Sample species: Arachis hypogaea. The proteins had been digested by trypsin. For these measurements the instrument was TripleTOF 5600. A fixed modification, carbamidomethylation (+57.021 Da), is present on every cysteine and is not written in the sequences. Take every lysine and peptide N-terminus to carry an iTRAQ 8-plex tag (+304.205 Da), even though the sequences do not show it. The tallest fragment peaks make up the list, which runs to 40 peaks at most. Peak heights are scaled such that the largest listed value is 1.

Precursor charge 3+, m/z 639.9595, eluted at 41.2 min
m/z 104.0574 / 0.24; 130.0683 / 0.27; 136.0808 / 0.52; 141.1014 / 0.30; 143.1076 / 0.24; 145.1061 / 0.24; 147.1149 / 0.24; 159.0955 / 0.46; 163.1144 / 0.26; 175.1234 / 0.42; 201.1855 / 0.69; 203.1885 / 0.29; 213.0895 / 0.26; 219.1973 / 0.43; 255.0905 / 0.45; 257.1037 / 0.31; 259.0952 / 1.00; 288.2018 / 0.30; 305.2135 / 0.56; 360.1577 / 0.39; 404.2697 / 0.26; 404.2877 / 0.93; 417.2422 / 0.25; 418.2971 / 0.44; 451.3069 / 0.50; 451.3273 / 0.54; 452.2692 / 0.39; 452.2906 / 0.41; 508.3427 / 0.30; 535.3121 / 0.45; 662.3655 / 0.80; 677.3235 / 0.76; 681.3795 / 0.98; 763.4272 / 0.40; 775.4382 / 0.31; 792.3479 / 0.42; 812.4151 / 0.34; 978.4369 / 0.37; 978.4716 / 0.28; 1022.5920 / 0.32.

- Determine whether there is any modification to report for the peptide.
  None.

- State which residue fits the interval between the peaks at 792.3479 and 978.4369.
  Observed 186.0890, residue mass 186.0793, matched to tryptophan (W).

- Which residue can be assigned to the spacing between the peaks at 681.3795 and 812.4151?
  The residue mass of methionine (M) is 131.0405, which matches the gap of 131.0356.

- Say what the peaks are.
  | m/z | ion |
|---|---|
| 681.3795 | b3 |
| 677.3235 | y5 |
| 535.3121 | b2-H2O |
| 792.3479 | y6 |
| 452.2692 | b1 |
| 978.4369 | y7 |
| 812.4151 | b4 |
| 288.2018 | y2 |
| 417.2422 | y3 |

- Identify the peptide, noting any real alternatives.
  FTQMQWDMEELR
Conf.: secure, 99%

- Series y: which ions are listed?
  y2, y3, y5, y6 and y7.

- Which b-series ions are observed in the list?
  b1, b3 and b4.